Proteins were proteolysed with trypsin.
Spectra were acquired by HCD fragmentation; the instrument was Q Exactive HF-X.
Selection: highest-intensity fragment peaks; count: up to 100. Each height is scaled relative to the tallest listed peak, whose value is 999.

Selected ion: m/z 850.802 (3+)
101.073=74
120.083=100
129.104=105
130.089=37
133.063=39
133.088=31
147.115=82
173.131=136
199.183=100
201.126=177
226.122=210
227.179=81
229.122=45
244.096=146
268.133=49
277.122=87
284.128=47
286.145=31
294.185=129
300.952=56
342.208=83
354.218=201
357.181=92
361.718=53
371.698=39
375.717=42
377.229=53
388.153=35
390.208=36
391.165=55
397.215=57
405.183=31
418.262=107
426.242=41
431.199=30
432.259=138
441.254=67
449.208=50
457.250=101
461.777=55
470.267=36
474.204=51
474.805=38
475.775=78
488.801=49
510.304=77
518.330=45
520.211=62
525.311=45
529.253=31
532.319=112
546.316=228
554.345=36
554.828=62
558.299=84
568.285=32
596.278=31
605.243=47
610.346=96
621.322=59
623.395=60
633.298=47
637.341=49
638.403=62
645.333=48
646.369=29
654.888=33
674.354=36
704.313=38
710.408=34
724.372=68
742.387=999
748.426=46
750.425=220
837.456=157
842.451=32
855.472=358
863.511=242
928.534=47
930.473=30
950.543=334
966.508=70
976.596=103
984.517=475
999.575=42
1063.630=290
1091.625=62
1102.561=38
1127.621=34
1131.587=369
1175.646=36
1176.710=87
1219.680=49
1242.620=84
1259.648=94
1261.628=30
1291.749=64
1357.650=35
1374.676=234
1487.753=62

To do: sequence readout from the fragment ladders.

For the precursor at m/z 850.802 in charge state 3+, the neutral mass is 2549.384 Da.

y series read C-terminus first; origin at water plus a proton (19.018):
y1 147.115: +128.097 = K
y2 294.185: +147.070 = F
y3 457.250: +163.065 = Y
y4 558.299: +101.049 = T
y5 645.333: +87.034 = S
y6 742.387: +97.054 = P
y7 855.472: +113.085 = L/I
y8 984.517: +129.045 = E
y9 1131.587: +147.070 = F
y10 1259.648: +128.061 = Q
y11 1374.676: +115.028 = D
y12 1487.753: +113.077 = L/I
From the final y ion to the whole peptide (MH+): 1062.64 = an unresolved gap

b ladder from the N-terminus, baseline proton = 1.007:
b2 201.126: +200.119 = possibly L/I + S, or T + V (order not shown)
b4 426.242: +225.116 = possibly P + Q (order not shown)
b? 837.456: +411.214 = an unresolved gap
b? 950.543: +113.087 = L/I
b? 1063.630: +113.087 = L/I
b? 1176.710: +113.080 = L/I
b? 1291.749: +115.039 = D

From these steps alone: [gap 200.119][gap 225.116][gap 411.214]LLLDQFELPSTYFK. Leu and Ile weigh the same, so both are written L.

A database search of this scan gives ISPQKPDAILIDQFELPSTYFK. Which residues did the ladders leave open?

200.119 = IS (calculated 200.116)
225.116 = PQ (calculated 225.111)
411.214 = KPDA (calculated 411.212)
Total: 2549.342 Da calculated, 2549.384 Da from the precursor.

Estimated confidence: 99%
Peak annotations: 147.115 [y1], 294.185 [y2], 457.250 [y3], 558.299 [y4], 645.333 [y5], 742.387 [y6], 371.698 [y6^2], 855.472 [y7], 984.517 [y8], 1131.587 [y9], 1259.648 [y10], 1374.676 [y11], 1487.753 [y12], 1175.646 [y20^2], 201.126 [b2], 426.242 [b4], 837.456 [b8], 950.543 [b9], 475.775 [b9^2], 1063.630 [b10], 532.319 [b10^2], 1176.710 [b11], 1291.749 [b12], 646.369 [b12^2], 710.408 [b13^2], 129.104 [y1-H2O], 130.089 [y1-NH3], 724.372 [y6-H2O], 966.508 [y8-H2O], 1242.620 [y10-NH3], 621.322 [y10-H2O^2], 1357.650 [y11-NH3], 173.131 [a2], 199.183 [internal-IL-CO], 226.122 [internal-PQ], 227.179 [internal-IL], 229.122 [internal-ID], 244.096 [internal-DQ], 268.133 [internal-PST-H2O], 277.122 [internal-FE], 284.128 [internal-PDA], 286.145 [internal-PST], 342.208 [internal-LID], 354.218 [internal-PQK], 357.181 [internal-IDQ], 390.208 [internal-FEL], 391.165 [internal-DQF], 397.215 [internal-PDAI], 405.183 [internal-QFE], 441.254 [internal-SPQK], 449.208 [internal-PSTY], 470.267 [internal-LIDQ], 520.211 [internal-DQFE], 596.278 [internal-PSTYF], 637.341 [internal-PQKPDA], 101.073 [imm(Q)], 120.083 [imm(F)]